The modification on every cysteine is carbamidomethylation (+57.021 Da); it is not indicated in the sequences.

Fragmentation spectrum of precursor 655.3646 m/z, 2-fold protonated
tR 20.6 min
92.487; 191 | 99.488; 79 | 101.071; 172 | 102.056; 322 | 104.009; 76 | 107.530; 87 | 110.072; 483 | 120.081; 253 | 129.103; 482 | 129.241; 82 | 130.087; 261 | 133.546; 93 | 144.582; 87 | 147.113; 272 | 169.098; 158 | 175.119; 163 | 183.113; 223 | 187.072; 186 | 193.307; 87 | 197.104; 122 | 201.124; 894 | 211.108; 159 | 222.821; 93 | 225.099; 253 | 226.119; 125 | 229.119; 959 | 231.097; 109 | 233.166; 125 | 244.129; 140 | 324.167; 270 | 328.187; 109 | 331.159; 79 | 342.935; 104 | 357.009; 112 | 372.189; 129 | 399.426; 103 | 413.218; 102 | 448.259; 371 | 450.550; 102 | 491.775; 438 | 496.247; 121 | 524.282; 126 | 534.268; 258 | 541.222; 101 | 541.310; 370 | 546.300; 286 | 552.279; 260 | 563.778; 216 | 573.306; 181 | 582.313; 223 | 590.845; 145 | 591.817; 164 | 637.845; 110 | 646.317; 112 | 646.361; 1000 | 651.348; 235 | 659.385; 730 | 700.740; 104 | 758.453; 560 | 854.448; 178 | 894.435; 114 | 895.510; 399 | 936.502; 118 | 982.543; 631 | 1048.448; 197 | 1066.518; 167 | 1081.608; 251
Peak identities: y1 (147.113) | y4 (546.300) | y5 (659.385) | y6 (758.453) | y7 (895.510) | y7(2+) (448.259) | y8 (982.543) | y8(2+) (491.775) | y9 (1081.608) | y9(2+) (541.310) | y10(2+) (590.845) | b2 (229.119) | b3 (328.187) | b5 (552.279) | b6 (651.348) | b10(2+) (582.313) | y1-H2O (129.103) | y1-NH3 (130.087) | y2-H2O (244.129) | y3-H2O (372.189) | b2-H2O (211.108) | b5-H2O (534.268) | b10-H2O(2+) (573.306) | a1 (102.056) | a2 (201.124) | a5 (524.282) | parent-H2O(2+) (646.361) | SH-CO internal (197.104) | SH internal (225.099) | VSH internal (324.167) | imm Q (101.071) | imm H (110.072)
Shortlist:
* EVVSHVIRQDK (confidence 99%)
PTMs: none
Precursor error: -0.3 ppm
Explained intensity: 72%
Bond coverage: 8 of 10
Observed mass: 1308.715 Da
Order not fixed by the main ion series: R8-D10

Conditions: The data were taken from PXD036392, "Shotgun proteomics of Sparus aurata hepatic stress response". The sample was prepared from Sparus aurata. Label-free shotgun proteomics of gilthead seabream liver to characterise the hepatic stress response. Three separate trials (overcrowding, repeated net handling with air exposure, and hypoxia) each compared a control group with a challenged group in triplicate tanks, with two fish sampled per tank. Sample details: material: liver; trial: hypoxia; time: 48 h. Digestion: trypsin. Run on Q Exactive.